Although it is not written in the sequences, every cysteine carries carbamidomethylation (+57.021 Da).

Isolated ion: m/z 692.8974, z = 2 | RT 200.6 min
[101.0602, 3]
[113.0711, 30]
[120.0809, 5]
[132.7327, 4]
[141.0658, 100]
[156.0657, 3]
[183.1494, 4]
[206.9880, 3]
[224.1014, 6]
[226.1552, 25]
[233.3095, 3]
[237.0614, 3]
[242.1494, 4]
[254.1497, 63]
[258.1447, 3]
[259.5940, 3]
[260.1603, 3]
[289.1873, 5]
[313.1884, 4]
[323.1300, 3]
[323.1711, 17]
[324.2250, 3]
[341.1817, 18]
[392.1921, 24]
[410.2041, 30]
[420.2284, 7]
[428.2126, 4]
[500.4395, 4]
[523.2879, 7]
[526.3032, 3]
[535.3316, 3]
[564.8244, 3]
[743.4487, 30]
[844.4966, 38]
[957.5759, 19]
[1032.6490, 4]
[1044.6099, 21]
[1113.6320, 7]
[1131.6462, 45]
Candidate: (carb)-PLSSLTPLIMAAK
Probability: 99%
Mods: carbamylation on the N-terminus
Theoretical neutral mass: 1383.7796 Da
Labelled peaks: 113.0711 [a1]; 141.0658 [b1]; 226.1552 [a2]; 254.1497 [b2]; 289.1873 [y3]; 313.1884 [a3]; 323.1711 [b3-H2O]; 324.2250 [internal-PLI]; 341.1817 [b3]; 410.2041 [b4-H2O]; 420.2284 [y4]; 428.2126 [b4]; 523.2879 [b5-H2O]; 526.3032 [internal-PLIMA]; 743.4487 [y7]; 844.4966 [y8]; 957.5759 [y9]; 1044.6099 [y10]; 1113.6320 [y11-H2O]; 1131.6462 [y11]

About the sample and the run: Sample from Homo sapiens. Sample conditions: material: cells; strain: 143B.TK- and its rho0 derivative (mixed); method: SILAC labelling, Q Exactive; silac mix: rho0 cells versus parental 143B.TK- cells. The digest was prepared with trypsin. Dissociation method: HCD.